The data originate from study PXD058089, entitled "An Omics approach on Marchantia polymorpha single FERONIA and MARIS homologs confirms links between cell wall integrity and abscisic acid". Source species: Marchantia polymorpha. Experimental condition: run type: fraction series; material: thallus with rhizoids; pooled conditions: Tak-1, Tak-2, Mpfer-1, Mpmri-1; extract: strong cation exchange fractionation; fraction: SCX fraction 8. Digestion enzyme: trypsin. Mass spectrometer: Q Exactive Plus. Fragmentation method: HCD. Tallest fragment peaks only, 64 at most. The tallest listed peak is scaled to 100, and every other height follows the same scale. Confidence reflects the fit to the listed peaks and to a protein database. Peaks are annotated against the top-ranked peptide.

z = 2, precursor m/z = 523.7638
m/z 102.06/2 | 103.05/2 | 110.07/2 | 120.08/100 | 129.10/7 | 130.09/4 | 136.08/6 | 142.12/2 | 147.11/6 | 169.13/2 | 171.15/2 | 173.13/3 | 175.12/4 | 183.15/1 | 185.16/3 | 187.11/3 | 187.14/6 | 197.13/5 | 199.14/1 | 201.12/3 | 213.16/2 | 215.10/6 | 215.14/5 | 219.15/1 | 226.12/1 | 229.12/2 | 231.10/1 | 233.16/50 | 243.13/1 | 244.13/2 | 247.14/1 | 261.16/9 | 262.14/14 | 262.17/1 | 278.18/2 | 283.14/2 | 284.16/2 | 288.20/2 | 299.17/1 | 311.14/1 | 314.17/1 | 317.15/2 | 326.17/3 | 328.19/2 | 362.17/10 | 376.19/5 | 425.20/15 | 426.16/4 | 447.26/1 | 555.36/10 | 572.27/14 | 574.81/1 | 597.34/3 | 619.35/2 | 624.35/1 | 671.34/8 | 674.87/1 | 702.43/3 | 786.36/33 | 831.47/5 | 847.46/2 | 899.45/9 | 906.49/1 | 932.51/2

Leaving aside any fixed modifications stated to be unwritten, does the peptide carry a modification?
The answer is no.

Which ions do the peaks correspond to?
120.08 -> imm. F | 233.16 -> a2 | 786.36 -> y6 | 425.20 -> y3 | 572.27 -> y4 | 262.14 -> y2 | 362.17 -> int DVF | 261.16 -> b2 | 899.45 -> y7 | 671.34 -> y5 | 129.10 -> y1-H2O | 147.11 -> y1 | 136.08 -> imm. Y | 215.10 -> int DV | 376.19 -> b3 | 426.16 -> int FYD | 130.09 -> y1-NH3 | 187.11 -> int DV-CO | 201.12 -> int LD-CO | 283.14 -> int FY-CO | 229.12 -> int LD | 328.19 -> int LDV | 244.13 -> y2-H2O | 311.14 -> int FY | 247.14 -> int VF | 219.15 -> int VF-CO

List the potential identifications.
FLDVFYDK
Assignment confidence: firm
Alternative assignments: none found